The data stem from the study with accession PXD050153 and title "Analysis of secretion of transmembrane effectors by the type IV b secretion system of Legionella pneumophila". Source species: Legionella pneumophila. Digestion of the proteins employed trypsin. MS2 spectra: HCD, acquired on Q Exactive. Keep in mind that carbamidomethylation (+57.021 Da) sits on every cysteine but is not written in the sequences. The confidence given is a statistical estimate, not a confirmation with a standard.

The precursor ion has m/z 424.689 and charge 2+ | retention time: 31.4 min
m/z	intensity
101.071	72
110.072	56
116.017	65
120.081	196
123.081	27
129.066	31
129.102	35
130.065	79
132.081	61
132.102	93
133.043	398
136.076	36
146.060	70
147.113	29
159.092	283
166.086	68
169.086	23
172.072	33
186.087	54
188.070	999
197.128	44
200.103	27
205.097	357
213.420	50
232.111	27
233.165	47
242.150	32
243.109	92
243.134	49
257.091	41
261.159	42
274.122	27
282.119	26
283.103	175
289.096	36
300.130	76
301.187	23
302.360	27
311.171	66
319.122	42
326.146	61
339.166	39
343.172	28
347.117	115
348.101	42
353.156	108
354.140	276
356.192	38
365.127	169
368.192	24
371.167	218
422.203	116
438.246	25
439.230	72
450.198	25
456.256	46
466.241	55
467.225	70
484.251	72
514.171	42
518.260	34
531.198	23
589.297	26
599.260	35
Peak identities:
| m/z | ion |
|---|---|
| 205.097 | y(1) +W |
| 365.127 | y(2) +C |
| 186.087 | b(2) +QG |
| 300.130 | b(3) +N |
| 371.167 | b(4) +A |
| 484.251 | b(5) +L |
| 347.117 | y(2)-H2O |
| 282.119 | b(3)-H2O |
| 283.103 | b(3)-NH3 |
| 353.156 | b(4)-H2O |
| 354.140 | b(4)-NH3 |
| 466.241 | b(5)-H2O |
| 467.225 | b(5)-NH3 |
| 101.071 | a(1) |
| 343.172 | a(4) |
| 456.256 | a(5) |
| 243.109 | int(GNA) |
| 356.192 | int(GNAL) |
| 133.043 | immonium C(cam) |
| 159.092 | immonium W |
Best hit: QGNALCW
Reliability: confident
Mods: only the fixed ones
Elemental formula: C36H53N11O11S
Monoisotopic mass: 847.3647 Da
Explained intensity: 47%
Cleavages seen: 5 of 6
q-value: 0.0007
From protein: Small ribosomal subunit protein uS11 (rpsK, Q5ZYM0)
Location: 41-47
Protein's organism: Legionella pneumophila
Peptide ends: one end was not made by the enzyme
Order taken from the database: Q1-G2